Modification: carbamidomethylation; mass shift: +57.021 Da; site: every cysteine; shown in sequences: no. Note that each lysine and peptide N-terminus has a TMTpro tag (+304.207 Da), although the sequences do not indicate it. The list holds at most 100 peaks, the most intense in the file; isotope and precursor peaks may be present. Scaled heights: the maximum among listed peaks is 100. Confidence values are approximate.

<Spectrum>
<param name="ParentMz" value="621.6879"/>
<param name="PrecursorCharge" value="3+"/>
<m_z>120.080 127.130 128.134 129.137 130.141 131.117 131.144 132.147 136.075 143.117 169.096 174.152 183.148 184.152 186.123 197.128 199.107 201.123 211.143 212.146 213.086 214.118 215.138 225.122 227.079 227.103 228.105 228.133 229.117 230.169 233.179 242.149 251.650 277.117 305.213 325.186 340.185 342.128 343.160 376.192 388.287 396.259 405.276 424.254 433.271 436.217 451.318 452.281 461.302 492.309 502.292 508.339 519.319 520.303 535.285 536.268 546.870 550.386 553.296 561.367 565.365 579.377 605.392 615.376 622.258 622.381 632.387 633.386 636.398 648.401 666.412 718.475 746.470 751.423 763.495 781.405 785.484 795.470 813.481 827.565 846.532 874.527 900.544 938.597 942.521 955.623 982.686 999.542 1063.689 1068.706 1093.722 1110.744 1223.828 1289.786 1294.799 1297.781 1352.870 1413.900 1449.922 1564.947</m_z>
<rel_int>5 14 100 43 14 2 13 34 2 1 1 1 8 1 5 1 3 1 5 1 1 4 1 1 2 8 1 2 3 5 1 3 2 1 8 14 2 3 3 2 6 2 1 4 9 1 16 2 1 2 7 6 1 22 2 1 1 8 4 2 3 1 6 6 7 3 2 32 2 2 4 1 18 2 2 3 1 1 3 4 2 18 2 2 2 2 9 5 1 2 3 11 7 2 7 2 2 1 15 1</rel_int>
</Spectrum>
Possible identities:
1. FITFEGIDGAGK [fairly high, 90%]
Mods: only the fixed ones | Elemental formula: C74[13C]14H137N15[15N]4O24 | Monoisotopic mass: 1862.0435 Da | Precursor mass error: -0.9 ppm | Intensity explained: 46% | Bond coverage: 11 of 11 | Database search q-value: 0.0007 | Residues whose order the peaks leave open: none
Labelled peaks: {"120.080": "Imm-F", "127.130": "reporter", "128.134": "reporter", "129.137": "reporter", "130.141": "reporter", "131.144": "reporter", "132.147": "reporter", "305.213": "cleaved tag", "451.318": "y1", "452.281": "b1", "508.339": "y2", "561.367": "y3-H2O", "565.365": "b2", "579.377": "y3", "636.398": "y4", "648.401": "b3-H2O", "666.412": "b3", "751.423": "y5", "785.484": "a4", "795.470": "b4-H2O", "813.481": "b4", "942.521": "b5", "999.542": "b6"}

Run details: The digestion used trypsin. Instrument: Orbitrap Exploris 480. Note that fragments of known charge are reported as if singly charged.